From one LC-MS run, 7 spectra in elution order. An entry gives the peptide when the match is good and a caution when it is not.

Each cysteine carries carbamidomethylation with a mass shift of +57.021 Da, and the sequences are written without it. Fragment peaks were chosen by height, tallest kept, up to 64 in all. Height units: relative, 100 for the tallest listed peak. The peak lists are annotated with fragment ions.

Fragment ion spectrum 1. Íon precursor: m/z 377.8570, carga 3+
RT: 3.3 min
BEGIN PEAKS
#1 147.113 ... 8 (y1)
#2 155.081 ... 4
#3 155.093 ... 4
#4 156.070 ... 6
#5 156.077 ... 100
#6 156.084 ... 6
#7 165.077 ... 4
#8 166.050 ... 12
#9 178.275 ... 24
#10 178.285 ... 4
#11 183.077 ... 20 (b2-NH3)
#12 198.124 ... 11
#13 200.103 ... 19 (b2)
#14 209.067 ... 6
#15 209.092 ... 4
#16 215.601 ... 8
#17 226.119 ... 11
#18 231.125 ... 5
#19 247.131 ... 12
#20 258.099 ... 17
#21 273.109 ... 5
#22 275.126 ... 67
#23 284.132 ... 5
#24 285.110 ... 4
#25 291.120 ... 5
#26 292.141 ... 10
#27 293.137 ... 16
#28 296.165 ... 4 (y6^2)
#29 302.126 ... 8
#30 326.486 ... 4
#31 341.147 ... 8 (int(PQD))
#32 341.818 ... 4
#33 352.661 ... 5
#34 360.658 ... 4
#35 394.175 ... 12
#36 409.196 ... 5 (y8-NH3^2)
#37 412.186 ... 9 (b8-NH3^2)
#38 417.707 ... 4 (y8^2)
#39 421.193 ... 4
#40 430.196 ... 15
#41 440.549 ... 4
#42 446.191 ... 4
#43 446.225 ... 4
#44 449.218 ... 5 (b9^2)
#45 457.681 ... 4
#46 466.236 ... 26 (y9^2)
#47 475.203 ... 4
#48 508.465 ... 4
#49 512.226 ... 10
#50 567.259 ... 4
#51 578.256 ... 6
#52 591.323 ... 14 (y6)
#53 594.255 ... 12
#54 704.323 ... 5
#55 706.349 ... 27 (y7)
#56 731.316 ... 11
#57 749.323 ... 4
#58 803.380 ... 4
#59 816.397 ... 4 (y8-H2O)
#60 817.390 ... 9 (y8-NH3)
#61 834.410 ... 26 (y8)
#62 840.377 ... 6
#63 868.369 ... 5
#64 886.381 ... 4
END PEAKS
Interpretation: AQPQDSRGGSK with an M+1 precursor (confidence 99%)
Formula: C44H75N17O18; Explained intensity: 28%; Cleavages seen: 6 of 10; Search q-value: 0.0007

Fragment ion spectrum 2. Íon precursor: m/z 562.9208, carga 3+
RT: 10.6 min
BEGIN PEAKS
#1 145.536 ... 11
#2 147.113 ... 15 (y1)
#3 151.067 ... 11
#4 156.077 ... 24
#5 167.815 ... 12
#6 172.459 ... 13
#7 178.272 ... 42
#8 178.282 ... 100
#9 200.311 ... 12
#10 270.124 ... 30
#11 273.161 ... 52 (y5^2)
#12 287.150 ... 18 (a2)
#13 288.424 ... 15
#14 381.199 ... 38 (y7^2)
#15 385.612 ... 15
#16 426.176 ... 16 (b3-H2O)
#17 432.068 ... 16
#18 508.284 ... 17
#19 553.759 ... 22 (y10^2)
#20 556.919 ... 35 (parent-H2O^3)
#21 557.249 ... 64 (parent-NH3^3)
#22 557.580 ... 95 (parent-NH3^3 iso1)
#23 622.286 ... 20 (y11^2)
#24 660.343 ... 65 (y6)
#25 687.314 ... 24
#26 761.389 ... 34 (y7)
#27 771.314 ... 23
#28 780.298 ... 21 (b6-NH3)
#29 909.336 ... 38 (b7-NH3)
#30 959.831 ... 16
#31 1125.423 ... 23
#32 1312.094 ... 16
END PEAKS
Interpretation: QWEHSEETN[Deamidated]GRGQK (confidence 85%)
Formula: C69H103N23O27; Explained intensity: 56%; Cleavages seen: 6 of 13; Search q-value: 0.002

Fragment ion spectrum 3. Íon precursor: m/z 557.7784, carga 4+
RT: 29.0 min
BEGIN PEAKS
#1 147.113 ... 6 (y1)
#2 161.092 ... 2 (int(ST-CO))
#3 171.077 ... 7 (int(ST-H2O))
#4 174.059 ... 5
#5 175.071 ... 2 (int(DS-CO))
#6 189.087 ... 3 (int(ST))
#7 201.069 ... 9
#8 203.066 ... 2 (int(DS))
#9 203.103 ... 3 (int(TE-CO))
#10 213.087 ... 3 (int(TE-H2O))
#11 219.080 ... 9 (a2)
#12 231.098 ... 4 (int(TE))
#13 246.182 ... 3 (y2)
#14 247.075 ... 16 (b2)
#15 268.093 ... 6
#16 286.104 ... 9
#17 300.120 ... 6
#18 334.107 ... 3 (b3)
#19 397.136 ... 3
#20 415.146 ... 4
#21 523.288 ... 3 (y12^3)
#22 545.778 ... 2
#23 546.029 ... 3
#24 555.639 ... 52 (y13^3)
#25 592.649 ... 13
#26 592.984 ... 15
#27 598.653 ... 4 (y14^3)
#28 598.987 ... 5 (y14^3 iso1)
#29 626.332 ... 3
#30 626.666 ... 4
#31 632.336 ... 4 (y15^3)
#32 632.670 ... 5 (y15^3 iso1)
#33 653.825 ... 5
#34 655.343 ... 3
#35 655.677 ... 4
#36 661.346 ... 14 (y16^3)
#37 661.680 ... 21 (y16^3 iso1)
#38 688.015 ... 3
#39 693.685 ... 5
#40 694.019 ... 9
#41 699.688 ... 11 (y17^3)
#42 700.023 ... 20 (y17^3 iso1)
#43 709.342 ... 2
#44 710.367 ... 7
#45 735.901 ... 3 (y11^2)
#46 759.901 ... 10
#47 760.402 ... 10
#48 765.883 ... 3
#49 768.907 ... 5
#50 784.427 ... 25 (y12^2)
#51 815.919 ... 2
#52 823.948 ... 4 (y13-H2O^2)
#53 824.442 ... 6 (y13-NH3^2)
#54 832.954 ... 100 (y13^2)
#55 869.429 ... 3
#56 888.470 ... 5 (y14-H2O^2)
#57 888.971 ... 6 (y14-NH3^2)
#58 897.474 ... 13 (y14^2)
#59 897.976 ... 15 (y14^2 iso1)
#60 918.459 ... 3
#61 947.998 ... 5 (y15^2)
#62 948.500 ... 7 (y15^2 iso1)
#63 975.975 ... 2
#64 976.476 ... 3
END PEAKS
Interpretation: MDSTEPPYSQK[Dimethyl]RYEEIVK (confidence 55%) or MDSTEPPYSQKR[Dimethyl]YEEIVK (confidence 30%)

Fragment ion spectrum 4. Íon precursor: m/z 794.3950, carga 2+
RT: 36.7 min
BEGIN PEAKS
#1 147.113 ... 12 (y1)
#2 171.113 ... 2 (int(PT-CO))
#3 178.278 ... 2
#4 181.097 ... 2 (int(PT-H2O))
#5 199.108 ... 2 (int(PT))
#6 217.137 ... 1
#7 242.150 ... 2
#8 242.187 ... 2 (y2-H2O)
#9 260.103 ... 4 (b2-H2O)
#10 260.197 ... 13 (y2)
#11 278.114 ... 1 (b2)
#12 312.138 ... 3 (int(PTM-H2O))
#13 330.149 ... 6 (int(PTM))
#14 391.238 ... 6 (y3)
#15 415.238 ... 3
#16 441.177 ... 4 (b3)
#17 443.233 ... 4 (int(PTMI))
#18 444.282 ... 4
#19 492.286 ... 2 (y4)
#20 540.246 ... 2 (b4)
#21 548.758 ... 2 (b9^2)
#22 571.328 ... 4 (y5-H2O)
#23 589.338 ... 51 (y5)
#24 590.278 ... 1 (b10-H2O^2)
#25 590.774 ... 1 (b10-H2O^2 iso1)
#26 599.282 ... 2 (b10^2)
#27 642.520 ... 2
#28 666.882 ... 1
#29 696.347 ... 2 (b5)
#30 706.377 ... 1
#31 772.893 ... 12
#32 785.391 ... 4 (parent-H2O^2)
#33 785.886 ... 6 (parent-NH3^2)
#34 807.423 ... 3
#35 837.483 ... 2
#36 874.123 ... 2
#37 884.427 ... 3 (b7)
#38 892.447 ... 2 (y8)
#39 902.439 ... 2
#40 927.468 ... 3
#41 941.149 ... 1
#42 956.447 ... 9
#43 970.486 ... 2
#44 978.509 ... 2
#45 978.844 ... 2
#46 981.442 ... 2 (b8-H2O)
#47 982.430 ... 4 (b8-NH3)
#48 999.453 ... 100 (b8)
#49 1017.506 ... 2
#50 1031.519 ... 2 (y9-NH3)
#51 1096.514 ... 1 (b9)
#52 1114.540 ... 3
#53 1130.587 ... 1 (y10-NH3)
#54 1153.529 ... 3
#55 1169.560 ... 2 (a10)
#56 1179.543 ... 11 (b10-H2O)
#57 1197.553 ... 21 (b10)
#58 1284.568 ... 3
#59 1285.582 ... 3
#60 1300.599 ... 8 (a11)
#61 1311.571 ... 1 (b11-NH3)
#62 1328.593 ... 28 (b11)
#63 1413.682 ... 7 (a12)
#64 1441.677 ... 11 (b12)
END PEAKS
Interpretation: [Carbamyl]-SFYVRSTDPTMIK (confidence 90%)
Formula: C70H110N18O22S; Explained intensity: 83%; Cleavages seen: 10 of 12; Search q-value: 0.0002

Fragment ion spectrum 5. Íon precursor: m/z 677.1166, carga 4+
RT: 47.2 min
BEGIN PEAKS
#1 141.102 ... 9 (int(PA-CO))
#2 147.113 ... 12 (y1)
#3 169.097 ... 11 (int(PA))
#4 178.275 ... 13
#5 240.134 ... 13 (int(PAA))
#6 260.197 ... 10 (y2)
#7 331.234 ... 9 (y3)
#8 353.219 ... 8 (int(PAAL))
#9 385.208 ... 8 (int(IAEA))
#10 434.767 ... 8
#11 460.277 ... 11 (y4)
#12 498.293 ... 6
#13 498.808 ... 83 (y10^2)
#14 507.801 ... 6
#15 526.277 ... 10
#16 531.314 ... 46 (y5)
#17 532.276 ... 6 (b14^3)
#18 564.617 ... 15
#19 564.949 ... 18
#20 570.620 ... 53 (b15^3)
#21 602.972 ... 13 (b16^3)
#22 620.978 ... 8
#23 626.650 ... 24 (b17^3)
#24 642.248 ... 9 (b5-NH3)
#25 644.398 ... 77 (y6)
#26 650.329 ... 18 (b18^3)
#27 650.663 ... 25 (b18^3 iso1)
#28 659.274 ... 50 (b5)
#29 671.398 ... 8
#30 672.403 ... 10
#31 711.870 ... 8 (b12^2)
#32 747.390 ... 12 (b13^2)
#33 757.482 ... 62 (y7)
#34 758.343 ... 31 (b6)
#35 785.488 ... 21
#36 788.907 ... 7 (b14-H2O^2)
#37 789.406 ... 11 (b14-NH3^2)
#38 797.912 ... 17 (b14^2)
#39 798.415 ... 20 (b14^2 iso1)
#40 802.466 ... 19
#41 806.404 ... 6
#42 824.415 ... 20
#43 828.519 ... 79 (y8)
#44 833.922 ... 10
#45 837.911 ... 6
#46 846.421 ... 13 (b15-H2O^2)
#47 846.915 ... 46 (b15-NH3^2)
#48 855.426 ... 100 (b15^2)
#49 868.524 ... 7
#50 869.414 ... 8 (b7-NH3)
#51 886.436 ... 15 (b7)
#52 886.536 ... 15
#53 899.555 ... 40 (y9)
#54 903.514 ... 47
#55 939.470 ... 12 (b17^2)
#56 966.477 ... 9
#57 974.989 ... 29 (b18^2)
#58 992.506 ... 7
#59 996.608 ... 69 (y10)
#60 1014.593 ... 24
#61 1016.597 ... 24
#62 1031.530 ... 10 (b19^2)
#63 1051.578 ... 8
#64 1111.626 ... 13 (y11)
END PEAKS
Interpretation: [Carbamyl]-RSEQDVKPKPVDATDPAALIAEALK (confidence 30%)

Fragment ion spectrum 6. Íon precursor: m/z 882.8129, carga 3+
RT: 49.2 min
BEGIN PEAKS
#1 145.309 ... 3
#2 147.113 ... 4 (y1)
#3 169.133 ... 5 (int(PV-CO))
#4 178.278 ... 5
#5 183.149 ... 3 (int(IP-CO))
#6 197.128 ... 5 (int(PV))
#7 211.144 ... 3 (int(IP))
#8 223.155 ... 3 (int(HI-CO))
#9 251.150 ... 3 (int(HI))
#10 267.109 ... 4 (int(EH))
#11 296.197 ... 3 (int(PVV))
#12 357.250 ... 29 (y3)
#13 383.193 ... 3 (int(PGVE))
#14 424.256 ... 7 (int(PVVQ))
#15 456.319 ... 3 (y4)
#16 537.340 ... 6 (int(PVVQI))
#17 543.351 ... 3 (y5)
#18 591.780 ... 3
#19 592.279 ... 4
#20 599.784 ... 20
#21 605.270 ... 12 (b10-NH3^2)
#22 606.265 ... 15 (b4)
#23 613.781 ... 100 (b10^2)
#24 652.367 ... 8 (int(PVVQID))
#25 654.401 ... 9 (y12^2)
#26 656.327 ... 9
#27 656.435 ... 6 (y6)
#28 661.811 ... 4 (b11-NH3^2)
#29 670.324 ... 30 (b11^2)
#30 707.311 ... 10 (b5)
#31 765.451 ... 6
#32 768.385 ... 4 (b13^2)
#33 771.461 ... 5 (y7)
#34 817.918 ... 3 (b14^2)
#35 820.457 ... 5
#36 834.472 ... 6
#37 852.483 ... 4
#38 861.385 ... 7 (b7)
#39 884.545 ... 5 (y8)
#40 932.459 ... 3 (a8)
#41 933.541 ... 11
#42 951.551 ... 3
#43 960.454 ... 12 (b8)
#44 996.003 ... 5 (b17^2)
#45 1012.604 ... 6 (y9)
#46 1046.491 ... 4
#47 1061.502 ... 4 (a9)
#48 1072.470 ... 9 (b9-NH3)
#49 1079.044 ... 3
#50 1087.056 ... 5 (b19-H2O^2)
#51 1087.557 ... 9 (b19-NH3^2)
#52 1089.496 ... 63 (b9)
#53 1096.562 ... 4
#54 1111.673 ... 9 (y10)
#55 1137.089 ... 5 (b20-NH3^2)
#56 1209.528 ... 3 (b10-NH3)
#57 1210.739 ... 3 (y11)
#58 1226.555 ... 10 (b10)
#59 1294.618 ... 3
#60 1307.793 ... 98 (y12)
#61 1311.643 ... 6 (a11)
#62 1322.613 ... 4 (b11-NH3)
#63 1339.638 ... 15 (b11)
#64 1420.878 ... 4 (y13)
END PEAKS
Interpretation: [Carbamyl]-RYQDTPGVEHIPVVQIDLSVPLK (confidence 70%)

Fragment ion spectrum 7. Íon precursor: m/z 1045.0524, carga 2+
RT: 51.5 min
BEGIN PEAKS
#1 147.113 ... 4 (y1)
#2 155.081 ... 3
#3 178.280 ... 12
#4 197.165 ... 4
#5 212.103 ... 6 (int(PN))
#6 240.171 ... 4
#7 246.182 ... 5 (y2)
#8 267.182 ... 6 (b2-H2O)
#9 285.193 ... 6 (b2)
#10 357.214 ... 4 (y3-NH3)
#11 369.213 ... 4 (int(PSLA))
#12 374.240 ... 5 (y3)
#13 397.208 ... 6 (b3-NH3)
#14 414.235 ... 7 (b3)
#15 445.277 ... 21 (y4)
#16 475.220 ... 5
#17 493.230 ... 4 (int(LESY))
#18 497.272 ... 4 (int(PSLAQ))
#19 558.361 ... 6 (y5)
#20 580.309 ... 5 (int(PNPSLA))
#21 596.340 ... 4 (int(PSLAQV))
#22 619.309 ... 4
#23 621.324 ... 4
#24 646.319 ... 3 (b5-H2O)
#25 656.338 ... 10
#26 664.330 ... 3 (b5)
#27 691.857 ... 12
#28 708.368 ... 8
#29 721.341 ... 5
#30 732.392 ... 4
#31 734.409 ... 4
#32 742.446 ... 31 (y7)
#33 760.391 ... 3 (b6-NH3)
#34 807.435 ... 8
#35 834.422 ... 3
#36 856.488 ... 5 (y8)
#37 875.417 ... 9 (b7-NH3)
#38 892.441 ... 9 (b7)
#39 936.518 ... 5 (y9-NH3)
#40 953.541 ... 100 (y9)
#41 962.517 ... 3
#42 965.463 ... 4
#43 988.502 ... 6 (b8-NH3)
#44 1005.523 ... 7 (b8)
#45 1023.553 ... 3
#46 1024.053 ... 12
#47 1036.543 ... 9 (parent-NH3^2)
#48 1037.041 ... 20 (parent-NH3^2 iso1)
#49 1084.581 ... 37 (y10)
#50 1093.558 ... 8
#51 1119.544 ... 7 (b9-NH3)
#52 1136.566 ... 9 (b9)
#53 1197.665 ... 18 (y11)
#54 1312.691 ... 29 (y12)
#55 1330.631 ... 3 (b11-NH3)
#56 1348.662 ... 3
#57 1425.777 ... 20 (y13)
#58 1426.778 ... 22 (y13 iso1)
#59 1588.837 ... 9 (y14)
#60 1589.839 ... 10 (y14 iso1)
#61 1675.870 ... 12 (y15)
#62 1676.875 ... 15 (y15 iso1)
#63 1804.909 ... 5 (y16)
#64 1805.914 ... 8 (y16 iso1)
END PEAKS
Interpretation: [Carbamyl]-KLESYLDLMPNPSLAQVK (confidence 90%)
Formula: C93H153N23O29S; Explained intensity: 81%; Cleavages seen: 15 of 17; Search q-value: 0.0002

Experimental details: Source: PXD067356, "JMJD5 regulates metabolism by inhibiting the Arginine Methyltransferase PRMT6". Organisms in this study: Homo sapiens and Mus musculus. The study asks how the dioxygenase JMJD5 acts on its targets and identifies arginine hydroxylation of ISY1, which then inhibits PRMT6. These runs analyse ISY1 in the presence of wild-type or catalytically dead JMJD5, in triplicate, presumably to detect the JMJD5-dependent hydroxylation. Peptides were generated by digestion with trypsin. Note that the data were acquired on Orbitrap Fusion Lumos with HCD fragmentation.